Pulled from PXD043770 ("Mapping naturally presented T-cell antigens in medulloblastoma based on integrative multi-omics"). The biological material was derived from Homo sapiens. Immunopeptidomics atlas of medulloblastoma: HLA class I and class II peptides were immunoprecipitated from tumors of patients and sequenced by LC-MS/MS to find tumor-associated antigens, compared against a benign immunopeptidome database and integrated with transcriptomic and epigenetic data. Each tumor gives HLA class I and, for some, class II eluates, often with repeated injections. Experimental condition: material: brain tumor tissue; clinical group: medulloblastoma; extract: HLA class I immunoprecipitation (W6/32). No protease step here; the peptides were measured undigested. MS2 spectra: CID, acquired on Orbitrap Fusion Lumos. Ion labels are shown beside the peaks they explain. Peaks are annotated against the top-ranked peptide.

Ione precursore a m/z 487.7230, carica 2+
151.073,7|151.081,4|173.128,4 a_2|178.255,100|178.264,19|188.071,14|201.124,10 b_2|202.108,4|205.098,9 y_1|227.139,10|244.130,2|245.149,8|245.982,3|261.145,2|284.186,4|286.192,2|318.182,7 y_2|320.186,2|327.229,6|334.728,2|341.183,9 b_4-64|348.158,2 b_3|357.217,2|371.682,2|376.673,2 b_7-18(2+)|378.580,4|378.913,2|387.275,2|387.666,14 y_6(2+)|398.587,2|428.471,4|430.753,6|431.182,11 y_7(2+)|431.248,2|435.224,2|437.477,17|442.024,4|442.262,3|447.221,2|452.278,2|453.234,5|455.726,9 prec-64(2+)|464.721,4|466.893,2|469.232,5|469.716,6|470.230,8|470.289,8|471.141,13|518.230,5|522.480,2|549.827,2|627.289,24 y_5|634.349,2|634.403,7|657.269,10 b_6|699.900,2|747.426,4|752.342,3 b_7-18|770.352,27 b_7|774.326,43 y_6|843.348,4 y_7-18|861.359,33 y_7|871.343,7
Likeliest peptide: ISM(+15.99)GDHLW
Reliability: confident, 99%
Mods: oxidation on M3
Intensity explained: 40%
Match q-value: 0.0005
From protein: Glutamine synthetase (GLUL, P15104)
Organism: Homo sapiens
Measured neutral mass: 973.431 Da
Residues the ladder does not order: G4-H6